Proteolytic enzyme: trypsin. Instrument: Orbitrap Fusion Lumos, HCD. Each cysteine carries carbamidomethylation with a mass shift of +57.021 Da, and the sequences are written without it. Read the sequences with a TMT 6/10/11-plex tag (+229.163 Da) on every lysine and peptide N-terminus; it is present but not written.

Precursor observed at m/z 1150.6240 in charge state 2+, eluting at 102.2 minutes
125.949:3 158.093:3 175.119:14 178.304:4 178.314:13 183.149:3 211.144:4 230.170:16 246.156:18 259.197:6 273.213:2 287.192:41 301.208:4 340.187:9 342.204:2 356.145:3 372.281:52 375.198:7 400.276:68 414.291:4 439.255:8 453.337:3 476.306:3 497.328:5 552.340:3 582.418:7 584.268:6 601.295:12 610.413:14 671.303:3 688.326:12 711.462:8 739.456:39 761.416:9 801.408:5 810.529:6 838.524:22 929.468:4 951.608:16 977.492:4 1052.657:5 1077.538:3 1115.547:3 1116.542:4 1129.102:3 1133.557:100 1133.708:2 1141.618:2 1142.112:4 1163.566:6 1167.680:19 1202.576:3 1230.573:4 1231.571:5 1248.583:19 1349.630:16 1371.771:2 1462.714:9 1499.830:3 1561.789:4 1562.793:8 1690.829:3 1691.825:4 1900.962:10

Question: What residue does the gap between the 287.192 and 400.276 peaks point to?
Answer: The separation is 113.084, consistent with leucine or isoleucine (L/I) at residue mass 113.084.

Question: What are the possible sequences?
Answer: GLPLEVITN(deam)GFQISPEEAR, secure, 99%

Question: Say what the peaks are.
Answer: 175.119 (y1) | 246.156 (y2) | 375.198 (y3) | 601.295 (y5) | 688.326 (y6) | 801.408 (y7) | 929.468 (y8) | 1133.557 (y10) | 1248.583 (y11) | 1349.630 (y12) | 1462.714 (y13) | 1561.789 (y14) | 1690.829 (y15) | 1900.962 (y17) | 287.192 (b1) | 400.276 (b2) | 497.328 (b3) | 610.413 (b4) | 739.456 (b5) | 838.524 (b6) | 951.608 (b7) | 1052.657 (b8) | 1167.680 (b9) | 1371.771 (b11) | 1499.830 (b12) | 158.093 (y1-17) | 584.268 (y5-17) | 671.303 (y6-17) | 1115.547 (y10-18) | 1116.542 (y10-17) | 1230.573 (y11-18) | 259.197 (a1) | 372.281 (a2) | 582.418 (a4) | 711.462 (a5) | 810.529 (a6) | 1141.618 (prec-18(2+)) | 1142.112 (prec-17(2+)) | 183.149 (internal-LP-28) | 211.144 (internal-LP) | 340.187 (internal-PLE) | 342.204 (internal-LEV) | 356.145 (internal-PEE) | 439.255 (internal-PLEV) | 552.340 (internal-PLEVI) | 230.170 (cleaved tag) | 1231.571 (y11-18 iso1) | 1562.793 (y14 iso1) | 1691.825 (y15 iso1)

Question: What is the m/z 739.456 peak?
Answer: Peak m/z 739.456 -> b5: the first 5 residues (GLPLE), charge 1+.

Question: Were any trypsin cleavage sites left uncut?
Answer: No missed sites.

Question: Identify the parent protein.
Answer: 12S seed storage protein CRA1 (CRA1, P15455), residues 426 to 444; number of other genes with the same peptide: 5.

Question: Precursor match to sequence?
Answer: With a calculated m/z of 1150.6204, the error comes to +3.1 ppm.